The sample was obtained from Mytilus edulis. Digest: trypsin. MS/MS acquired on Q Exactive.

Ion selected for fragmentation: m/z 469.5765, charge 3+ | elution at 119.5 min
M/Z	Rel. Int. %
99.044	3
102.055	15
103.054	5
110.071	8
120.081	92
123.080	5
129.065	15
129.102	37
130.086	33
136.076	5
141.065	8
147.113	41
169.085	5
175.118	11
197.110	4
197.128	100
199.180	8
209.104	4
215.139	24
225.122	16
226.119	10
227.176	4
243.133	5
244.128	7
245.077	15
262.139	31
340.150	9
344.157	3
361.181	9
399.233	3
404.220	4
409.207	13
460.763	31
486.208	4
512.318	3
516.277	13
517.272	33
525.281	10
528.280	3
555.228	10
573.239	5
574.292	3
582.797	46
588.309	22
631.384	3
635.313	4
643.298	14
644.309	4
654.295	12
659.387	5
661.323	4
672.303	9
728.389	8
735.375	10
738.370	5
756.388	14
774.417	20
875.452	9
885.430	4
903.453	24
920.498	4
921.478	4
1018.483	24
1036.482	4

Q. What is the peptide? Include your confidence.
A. {"ELDELRELFDK": "99%"}

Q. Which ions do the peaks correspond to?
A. [(120.081, "imm(F)"), (582.797, "y9++"), (147.113, "y1+"), (129.102, "y1-H2O+"), (130.086, "y1-NH3+"), (460.763, "y7++"), (262.139, "y2+"), (215.139, "a2+"), (225.122, "b2-H2O+"), (102.055, "a1+"), (245.077, "internal DE"), (756.388, "b6+"), (409.207, "y3+"), (516.277, "y8-H2O++"), (525.281, "y8++"), (340.150, "b3-H2O+"), (728.389, "a6+"), (244.128, "y2-H2O+"), (738.370, "b6-H2O+"), (243.133, "b2+"), (885.430, "b7+"), (404.220, "y6++"), (399.233, "internal ELR"), (512.318, "internal LREL"), (528.280, "internal ELRE")]